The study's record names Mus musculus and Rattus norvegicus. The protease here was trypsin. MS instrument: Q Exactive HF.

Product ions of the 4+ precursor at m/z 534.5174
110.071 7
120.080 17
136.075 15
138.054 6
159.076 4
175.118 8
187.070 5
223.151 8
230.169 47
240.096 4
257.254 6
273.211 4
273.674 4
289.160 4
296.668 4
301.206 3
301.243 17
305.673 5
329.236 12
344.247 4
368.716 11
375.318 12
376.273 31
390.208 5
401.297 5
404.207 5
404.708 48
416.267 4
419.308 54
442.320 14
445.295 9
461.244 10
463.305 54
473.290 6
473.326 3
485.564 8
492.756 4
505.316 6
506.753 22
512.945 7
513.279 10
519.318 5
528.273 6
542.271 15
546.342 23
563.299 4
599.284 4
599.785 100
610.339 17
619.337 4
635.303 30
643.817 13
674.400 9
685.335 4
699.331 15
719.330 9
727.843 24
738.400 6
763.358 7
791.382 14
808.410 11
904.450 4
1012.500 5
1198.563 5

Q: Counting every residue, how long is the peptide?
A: It contains 16 residues.

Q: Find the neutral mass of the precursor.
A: A neutral mass of 2134.040 Da follows from (m/z − 1.00728) × 4.

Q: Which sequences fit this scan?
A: [TMT6plex]-RYSGDFGADAQGAM[Oxidation]SK[TMT6plex]
Reliability: secure
Close rivals: none in contention

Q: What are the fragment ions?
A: {"imm. F": 120.080, "imm. Y": 136.075, "int(AD-CO)": 159.076, "int(AD)": 187.070, "y2-H2O++": 223.151, "tag ion": 230.169, "y3-CH4SO++": 273.674, "y3-H2O++": 296.668, "y3++": 305.673, "y1": 376.273, "b5++": 404.708, "y2-H2O": 445.295, "y2": 463.305, "b7++": 506.753, "b8++": 542.271, "y3-CH4SO": 546.342, "b9++": 599.785, "y3": 610.339, "b3-NH3": 619.337, "b10++": 635.303, "y5-CH4SO": 674.400, "b11++": 699.331, "b12-NH3++": 719.330, "b12++": 727.843, "y5": 738.400, "b13++": 763.358, "b5-NH3": 791.382, "b5": 808.410, "b7": 1012.500, "b9": 1198.563}

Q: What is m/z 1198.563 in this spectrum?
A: The ion at m/z 1198.563 is b9, corresponding to the first 9 residues (RYSGDFGAD), charge 1+.

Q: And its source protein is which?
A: Myoglobin (Mb, Q9QZ76, Rattus norvegicus), residues 119 to 134.

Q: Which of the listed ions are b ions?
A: b5, b7, b8, b9, b10, b11, b12 and b13.